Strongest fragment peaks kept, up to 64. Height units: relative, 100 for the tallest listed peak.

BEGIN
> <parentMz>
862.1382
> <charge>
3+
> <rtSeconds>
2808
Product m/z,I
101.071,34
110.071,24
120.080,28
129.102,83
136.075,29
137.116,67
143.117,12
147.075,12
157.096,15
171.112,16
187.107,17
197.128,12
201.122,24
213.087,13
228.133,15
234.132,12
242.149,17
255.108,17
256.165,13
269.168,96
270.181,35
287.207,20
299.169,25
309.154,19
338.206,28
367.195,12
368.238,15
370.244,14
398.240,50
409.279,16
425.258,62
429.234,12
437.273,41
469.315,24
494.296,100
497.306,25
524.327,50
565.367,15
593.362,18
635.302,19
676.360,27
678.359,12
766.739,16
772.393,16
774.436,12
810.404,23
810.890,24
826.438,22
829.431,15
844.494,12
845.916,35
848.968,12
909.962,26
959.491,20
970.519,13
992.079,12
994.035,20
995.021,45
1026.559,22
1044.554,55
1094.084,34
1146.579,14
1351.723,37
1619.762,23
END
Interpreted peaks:
m/z 101.071: imm(Q)
m/z 120.080: imm(F)
m/z 129.102: a2
m/z 157.096: b2
m/z 270.181: b3
m/z 299.169: internal GLQ
m/z 309.154: y5-NH3(2+)
m/z 370.244: a4
m/z 398.240: b4
m/z 497.306: b5
m/z 810.404: y14(2+)
m/z 845.916: y15(2+)
m/z 909.962: y16(2+)
m/z 959.491: y17(2+)
m/z 995.021: y18(2+)
m/z 1044.554: y19(2+)
m/z 1094.084: y20(2+)
First choice: VGLQVVAVKAPGFGDNRKNQLKDM
Estimated confidence: 90%
Chemical formula: C113H190N34O33S; Calculated monoisotopic mass: 2583.3955 Da; Precursor error: -1.1 ppm; Share of listed intensity explained: 33%; Cleavages seen: 9 of 23; Order taken from the database: V1-G2, P11-M24

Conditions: The sample material stems from Homo sapiens. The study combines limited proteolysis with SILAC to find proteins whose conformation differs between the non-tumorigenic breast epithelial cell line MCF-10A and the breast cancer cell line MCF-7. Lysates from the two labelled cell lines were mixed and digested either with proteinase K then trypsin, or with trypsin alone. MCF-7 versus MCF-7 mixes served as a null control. Recorded for this sample: material: cell lysate; method: SILAC, Q Exactive; silac pair: MCF-10A vs MCF-7. The technique used to fragment the peptides was HCD.